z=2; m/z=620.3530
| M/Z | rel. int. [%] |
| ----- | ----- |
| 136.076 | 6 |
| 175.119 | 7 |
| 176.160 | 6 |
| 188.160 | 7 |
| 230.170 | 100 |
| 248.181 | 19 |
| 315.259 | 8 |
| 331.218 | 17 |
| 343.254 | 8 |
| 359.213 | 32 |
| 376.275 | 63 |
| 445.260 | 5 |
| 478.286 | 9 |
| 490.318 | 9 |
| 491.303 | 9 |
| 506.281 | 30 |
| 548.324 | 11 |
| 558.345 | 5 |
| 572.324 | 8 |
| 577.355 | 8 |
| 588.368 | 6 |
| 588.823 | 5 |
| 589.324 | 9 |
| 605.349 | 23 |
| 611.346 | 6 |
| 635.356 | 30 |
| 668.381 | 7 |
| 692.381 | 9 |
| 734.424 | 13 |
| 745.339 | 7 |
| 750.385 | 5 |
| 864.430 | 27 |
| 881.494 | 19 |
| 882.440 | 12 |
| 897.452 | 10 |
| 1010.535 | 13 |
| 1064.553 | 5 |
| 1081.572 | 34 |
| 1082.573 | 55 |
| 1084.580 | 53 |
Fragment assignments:
y1 376.28
y2 491.30
y3 548.32
y4 635.36
y5 734.42
y6 881.49
b1 359.21
b2 506.28
b3 605.35
b4 692.38
b6 864.43
a1 331.22
a2 478.29
a3 577.36
prec-18^2 611.35
whole tag 230.17
Call: [TMT6plex]-EFVSGDK[TMT6plex]
Assignment confidence: 99%
Chemical formula: C50[13C]8H92N10[15N]2O17
Theoretical neutral mass: 1238.6912 Da
Precursor error: +0.2 ppm
Matched intensity: 57%
Cleavages seen: 6 of 6
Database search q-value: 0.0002
Measured neutral mass: 1238.691 Da
Order not shown by the fragments: none

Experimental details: Material from Drosophila melanogaster was analysed. Sample details: run type: fraction series; strain: w1118; material: thorax (skeletal muscle), male; mixed conditions: age 1 week and 8 weeks; fraction: 12. The enzyme used for digestion was trypsin. MS/MS on Orbitrap Fusion, fragmentation by HCD.